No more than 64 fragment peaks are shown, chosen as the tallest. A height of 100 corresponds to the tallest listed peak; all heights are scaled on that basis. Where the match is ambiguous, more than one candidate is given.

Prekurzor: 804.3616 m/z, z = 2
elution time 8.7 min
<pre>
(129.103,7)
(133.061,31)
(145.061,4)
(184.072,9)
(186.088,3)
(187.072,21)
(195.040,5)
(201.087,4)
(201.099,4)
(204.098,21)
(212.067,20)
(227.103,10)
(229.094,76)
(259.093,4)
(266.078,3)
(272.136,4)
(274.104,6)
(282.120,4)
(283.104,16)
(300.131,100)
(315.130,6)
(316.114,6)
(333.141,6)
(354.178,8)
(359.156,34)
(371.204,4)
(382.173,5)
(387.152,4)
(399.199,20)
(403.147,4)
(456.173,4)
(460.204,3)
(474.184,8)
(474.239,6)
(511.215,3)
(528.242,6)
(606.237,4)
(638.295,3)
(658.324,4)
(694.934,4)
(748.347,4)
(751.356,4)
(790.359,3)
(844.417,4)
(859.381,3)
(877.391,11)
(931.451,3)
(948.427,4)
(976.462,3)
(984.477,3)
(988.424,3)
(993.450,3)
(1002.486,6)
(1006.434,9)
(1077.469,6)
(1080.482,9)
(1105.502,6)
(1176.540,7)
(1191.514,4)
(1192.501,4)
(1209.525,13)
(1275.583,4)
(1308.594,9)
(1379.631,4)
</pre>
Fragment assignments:
- 133.061: y1 +N
- 204.098: y2 +A
- 333.141: y3 +E
- 606.237: y6 +SGE
- 993.450: y10
- 1080.482: y11 +S
- 1209.525: y12 +E
- 1308.594: y13 +V
- 1379.631: y14 +A
- 229.094: b2 +NN
- 300.131: b3 +A
- 399.199: b4 +V
- 528.242: b5 +E
- 844.417: b8 +SKT
- 931.451: b9 +S
- 1002.486: b10 +A
- 1275.583: b13 +SGE
- 638.295: b13++
- 186.088: y2-H2O
- 187.072: y2-NH3
- 315.130: y3-H2O
- 316.114: y3-NH3
- 1191.514: y12-H2O
- 1192.501: y12-NH3
- 212.067: b2-NH3
- 282.120: b3-H2O
- 283.104: b3-NH3
- 382.173: b4-NH3
- 511.215: b5-NH3
- 984.477: b10-H2O
- 201.099: a2
- 272.136: a3
- 371.204: a4
- 145.061: internal SG
- 201.087: internal EA
- 259.093: internal EE
- 274.104: internal SGE
- 387.152: internal GEEA
- 403.147: internal SGEE
Proposed peptide: NNAVESKTSASGEEAN - very high, 99%
Modifications: none
Mass error: +1.0 ppm
Matched intensity: 73%
From protein: PDZ and LIM domain protein 1 (Pdlim1, O70400)

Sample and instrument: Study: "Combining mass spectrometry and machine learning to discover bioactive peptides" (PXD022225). organism=Mus musculus. The samples were not digested with a protease. MS2 fragmentation method: HCD.